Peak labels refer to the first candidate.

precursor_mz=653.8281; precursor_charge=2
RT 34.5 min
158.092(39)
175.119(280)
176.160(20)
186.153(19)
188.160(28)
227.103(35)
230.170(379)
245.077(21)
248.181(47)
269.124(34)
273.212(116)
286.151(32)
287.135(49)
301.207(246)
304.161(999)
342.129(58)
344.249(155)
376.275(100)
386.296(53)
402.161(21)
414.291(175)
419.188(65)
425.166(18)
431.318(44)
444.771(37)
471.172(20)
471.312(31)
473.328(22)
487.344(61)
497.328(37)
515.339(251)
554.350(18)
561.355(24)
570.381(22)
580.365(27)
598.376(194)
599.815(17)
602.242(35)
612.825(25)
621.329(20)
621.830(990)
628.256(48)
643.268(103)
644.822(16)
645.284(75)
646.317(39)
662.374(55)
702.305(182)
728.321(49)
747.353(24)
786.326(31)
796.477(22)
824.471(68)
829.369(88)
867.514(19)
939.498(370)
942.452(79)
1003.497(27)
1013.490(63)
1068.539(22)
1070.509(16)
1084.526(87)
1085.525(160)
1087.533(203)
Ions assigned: y(1) = 175.119, y(2) = 304.161, y(3) = 419.188, y(5) = 645.284, b(1) = 301.207, b(2) = 414.291, b(3) = 515.339, b(4) = 662.374, b(7) = 1003.497, y(1)-NH3 = 158.092, y(2)-H2O = 286.151, y(2)-NH3 = 287.135, y(3)-NH3 = 402.161, y(5)-NH3 = 628.256, y(6)-CH4SO = 728.321, y(7)-CH4SO = 829.369, y(8)-CH4SO = 942.452, b(3)-H2O = 497.328, b(4)-CH4SO = 598.376, b(6)-CH4SO = 824.471, b(7)-CH4SO = 939.498, b(8)-CH4SO = 1068.539, a(1) = 273.212, a(2) = 386.296, a(3) = 487.344, precursor-CH4SO++ = 621.830, precursor-H2O++ = 644.822, internal-PED = 342.129, internal-PEDE = 471.172, tag ion = 230.170
Ranked matches:
- (tmt)-ALTM(ox)PEDER, secure
PTMs: a TMT 6/10/11-plex tag on the N-terminus and oxidation on M4
Elemental formula: C51[13C]4H92N13[15N]O20S
Monoisotopic mass: 1305.6438 Da
Mass error: -1.6 ppm
Backbone bonds with an ion: 7 of 8
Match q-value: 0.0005
From protein: BcDNA.GH08860 (Tps1, Q9Y119)
Protein positions: 461-469
Taxon: Drosophila melanogaster
Neutral mass: 1305.642 Da
Residues the ladder does not order: P5-E6

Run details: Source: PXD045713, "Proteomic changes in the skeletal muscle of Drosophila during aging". The sample comes from Drosophila melanogaster. Conditions of this sample: run type: fraction series; strain: w1118; material: thorax (skeletal muscle), male; mixed conditions: age 1 week and 8 weeks; fraction: 9. Digest: trypsin. Acquisition: HCD on Orbitrap Fusion.